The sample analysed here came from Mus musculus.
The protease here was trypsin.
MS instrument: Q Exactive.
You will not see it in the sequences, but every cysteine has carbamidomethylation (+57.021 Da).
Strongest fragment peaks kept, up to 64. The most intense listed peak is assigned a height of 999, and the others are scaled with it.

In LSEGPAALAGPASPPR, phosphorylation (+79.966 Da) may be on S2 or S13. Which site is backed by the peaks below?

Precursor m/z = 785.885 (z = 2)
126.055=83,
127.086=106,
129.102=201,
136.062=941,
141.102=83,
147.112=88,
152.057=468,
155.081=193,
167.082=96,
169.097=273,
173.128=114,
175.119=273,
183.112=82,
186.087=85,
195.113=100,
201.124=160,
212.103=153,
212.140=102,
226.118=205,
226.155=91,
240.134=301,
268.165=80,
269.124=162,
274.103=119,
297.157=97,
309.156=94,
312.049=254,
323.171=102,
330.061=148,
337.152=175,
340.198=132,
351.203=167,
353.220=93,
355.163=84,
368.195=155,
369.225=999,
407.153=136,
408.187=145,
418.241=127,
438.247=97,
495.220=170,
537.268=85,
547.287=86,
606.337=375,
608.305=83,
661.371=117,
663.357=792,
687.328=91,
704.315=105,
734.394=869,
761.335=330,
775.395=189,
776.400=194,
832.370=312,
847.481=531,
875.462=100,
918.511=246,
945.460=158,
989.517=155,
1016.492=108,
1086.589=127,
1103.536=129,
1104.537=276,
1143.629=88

Checked against b2 at 201.124, y7 at 761.335 and y8 at 832.370: S13 fits, no fit for S2. The site is S13, and the peptide is written LSEGPAALAGPAS[Phospho]PPR.

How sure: 99%
Assigned peaks:
int GP-CO	127.086
int PA-CO	141.102
int GP	155.081
int PA	169.097
a2	173.128
y1	175.119
b2-H2O	183.112
int PP	195.113
b2	201.124
int GPA	226.118
int PAA	240.134
int SEG	274.103
int GPAA	297.157
int PAAL	353.220
int EGPA	355.163
y3	369.225
y4-H3PO4	438.247
b6-H2O	537.268
y6-H3PO4	606.337
b7-H2O	608.305
y7-H3PO4	663.357
y6	704.315
y8-H3PO4	734.394
y7	761.335
y8	832.370
y9-H3PO4	847.481
y10-H3PO4	918.511
y9	945.460
y10	1016.492
y13-H3PO4	1143.629